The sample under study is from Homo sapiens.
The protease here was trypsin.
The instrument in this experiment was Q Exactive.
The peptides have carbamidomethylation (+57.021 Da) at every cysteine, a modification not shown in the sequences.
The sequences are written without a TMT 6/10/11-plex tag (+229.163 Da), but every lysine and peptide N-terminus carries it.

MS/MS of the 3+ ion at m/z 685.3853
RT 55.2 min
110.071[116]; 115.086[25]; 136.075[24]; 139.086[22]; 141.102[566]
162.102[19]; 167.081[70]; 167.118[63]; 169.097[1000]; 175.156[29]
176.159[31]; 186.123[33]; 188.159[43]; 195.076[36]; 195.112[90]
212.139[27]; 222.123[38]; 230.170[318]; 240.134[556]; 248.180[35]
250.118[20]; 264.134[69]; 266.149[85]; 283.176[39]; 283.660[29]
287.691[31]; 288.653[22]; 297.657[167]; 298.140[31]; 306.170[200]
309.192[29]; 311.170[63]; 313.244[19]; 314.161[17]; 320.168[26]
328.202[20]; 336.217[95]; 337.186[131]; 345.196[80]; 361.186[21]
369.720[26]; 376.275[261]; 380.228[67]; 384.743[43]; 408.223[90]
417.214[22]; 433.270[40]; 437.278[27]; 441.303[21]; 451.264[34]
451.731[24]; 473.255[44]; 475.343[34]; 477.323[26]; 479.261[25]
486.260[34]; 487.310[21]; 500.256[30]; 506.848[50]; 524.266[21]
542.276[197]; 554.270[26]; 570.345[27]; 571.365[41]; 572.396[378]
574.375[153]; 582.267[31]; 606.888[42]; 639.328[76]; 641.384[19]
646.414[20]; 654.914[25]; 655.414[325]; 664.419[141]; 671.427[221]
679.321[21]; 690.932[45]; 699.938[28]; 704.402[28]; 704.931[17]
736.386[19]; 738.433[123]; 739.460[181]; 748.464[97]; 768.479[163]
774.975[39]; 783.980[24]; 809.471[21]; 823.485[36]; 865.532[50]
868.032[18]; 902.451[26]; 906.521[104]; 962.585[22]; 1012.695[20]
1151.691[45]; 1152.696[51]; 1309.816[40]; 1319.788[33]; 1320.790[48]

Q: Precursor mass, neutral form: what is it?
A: 2053.134 Da = 3 × (m/z − 1.00728).

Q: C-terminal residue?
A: Lysine, symbol K.

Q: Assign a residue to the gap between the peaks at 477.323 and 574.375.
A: A residue mass of 97.053, that of proline (P), matches the observed gap of 97.052.

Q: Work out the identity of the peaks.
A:
376.275,y1
477.323,y2
574.375,y3
287.691,y3^2
671.427,y4
336.217,y4^2
768.479,y5
384.743,y5^2
865.532,y6
433.270,y6^2
962.585,y7
110.071,immonium H
136.075,immonium Y
230.170,tag ion

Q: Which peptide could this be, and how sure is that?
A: PSPPPSYHPPPPPTK
Match confidence: 99%